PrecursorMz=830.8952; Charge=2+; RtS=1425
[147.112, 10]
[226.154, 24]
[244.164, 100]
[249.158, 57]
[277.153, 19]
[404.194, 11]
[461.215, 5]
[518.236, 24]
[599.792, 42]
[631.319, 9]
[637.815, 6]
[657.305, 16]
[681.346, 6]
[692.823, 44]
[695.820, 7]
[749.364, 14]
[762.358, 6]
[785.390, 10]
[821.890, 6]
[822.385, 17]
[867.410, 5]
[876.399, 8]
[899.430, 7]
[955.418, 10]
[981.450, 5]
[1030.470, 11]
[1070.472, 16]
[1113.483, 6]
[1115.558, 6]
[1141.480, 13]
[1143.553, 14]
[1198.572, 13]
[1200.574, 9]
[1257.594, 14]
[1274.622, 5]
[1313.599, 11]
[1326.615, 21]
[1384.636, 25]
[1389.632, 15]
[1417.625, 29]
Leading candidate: YIADKH[Carbamidomethyl]NMLGGC[Carbamidomethyl]PK
Confidence: 75%
Neutral mass: 1659.776 Da
Fragment assignments:
y1	147.112
y2-H2O	226.154
y2	244.164
a2	249.158
b2	277.153
y3	404.194
y4	461.215
y5	518.236
y10++	599.792
y6	631.319
y11++	657.305
y12++	692.823
y13++	749.364
y7	762.358
b6	785.390
p-H2O++	821.890
p-NH3++	822.385
y8	876.399
b7	899.430
b8	1030.470
y9	1070.472
a9	1115.558
b9	1143.553
y10	1198.572
b10	1200.574
b11	1257.594
y11	1313.599
y12	1384.636
a12	1389.632
b12	1417.625

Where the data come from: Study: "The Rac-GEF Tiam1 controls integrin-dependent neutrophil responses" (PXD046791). Sample: Mus musculus. Experimental condition: material: neutrophils; treatment: fMLP; bait GST-Rac1-G15A; extract: GST-Rac1-G15A pull-down, high-pH reversed-phase fractions. Cleaved with trypsin. Precursors were fragmented using HCD; instrument: Orbitrap Fusion Lumos.